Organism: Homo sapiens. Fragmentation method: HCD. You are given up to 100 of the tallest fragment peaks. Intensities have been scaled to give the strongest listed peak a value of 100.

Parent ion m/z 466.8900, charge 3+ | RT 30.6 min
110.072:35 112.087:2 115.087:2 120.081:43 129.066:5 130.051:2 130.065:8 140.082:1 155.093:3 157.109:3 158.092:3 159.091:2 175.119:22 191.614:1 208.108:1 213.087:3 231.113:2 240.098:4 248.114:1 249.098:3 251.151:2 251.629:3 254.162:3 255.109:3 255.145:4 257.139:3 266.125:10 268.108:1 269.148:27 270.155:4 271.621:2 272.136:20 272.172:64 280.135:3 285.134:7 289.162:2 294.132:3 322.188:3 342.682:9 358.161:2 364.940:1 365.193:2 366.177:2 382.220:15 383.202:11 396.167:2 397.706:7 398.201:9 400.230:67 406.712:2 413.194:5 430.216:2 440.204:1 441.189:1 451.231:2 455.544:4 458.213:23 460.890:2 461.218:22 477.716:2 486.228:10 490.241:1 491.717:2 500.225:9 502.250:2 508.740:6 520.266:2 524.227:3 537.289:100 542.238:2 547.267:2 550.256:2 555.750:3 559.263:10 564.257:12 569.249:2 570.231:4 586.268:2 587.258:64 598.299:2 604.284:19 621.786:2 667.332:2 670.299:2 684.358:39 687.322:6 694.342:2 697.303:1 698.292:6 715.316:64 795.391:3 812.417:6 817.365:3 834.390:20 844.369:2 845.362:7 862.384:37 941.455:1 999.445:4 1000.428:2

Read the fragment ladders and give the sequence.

For precursor m/z 466.8900 and charge 3+: neutral mass 1397.648 Da.

The y series goes from the C-terminus, and its starting value is water plus a proton (19.018):
y1 175.119: +156.101 = R
y2 272.172: +97.053 = P
y3 400.230: +128.058 = Q
y4 537.289: +137.059 = H
y5 684.358: +147.069 = F
y6 812.417: +128.059 = Q
y7 941.455: +129.038 = E
Spacing between the final y ion and MH+: 457.20 = a stretch of undetermined residues

b series (read from the N-terminus; start 1.007, a proton):
b2 272.136: +271.129 = tentatively D + R, order unknown
b3 458.213: +186.077 = W
b4 587.258: +129.045 = E
b5 715.316: +128.058 = Q
b6 862.384: +147.068 = F
b7 999.445: +137.061 = H
From the final b ion to the full peptide (MH+, water subtracted): 381.20 = a stretch of undetermined residues

So far the sequence reads [271.129 Da]WEQFHQPR, with masses in place of the unread parts.

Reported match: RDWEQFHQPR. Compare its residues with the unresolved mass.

RD accounts for the 271.129 gap (calc. 271.128).
Its calculated mass is 1397.659 Da, and the precursor gives 1397.648.

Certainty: high
Peaks accounted for:
* 110.072 = imm(H)
* 112.087 = imm(R-NH3)
* 120.081 = imm(F)
* 157.109 = y(1)-H2O
* 158.092 = y(1)-NH3
* 159.091 = imm(W)
* 175.119 = y(1)
* 254.162 = y(2)-H2O
* 255.109 = b(2)-NH3
* 255.145 = y(2)-NH3
* 257.139 = internal FH-CO
* 266.125 = internal HQ
* 269.148 = y(4)++
* 272.136 = b(2)
* 272.172 = y(2)
* 285.134 = internal FH
* 294.132 = b(4)++
* 342.682 = y(5)++
* 358.161 = b(5)++
* 382.220 = y(3)-H2O
* 383.202 = y(3)-NH3
* 398.201 = y(6)-NH3++
* 400.230 = y(3)
* 406.712 = y(6)++
* 413.194 = internal QFH
* 430.216 = a(3)
* 440.204 = b(3)-H2O
* 441.189 = b(3)-NH3
* 458.213 = b(3)
* 460.890 = prec-H2O+++
* 461.218 = prec-NH3+++
* 491.717 = b(7)-NH3++
* 500.225 = b(7)++
* 520.266 = y(4)-NH3
* 537.289 = y(4)
* 542.238 = internal EQFH
* 559.263 = a(4)
* 564.257 = b(8)++
* 569.249 = b(4)-H2O
* 570.231 = b(4)-NH3
* 587.258 = b(4)
* 621.786 = y(9)++
* 667.332 = y(5)-NH3
* 684.358 = y(5)
* 687.322 = a(5)
* 697.303 = b(5)-H2O
* 698.292 = b(5)-NH3
* 715.316 = b(5)
* 795.391 = y(6)-NH3
* 812.417 = y(6)
* 834.390 = a(6)
* 844.369 = b(6)-H2O
* 845.362 = b(6)-NH3
* 862.384 = b(6)
* 941.455 = y(7)
* 999.445 = b(7)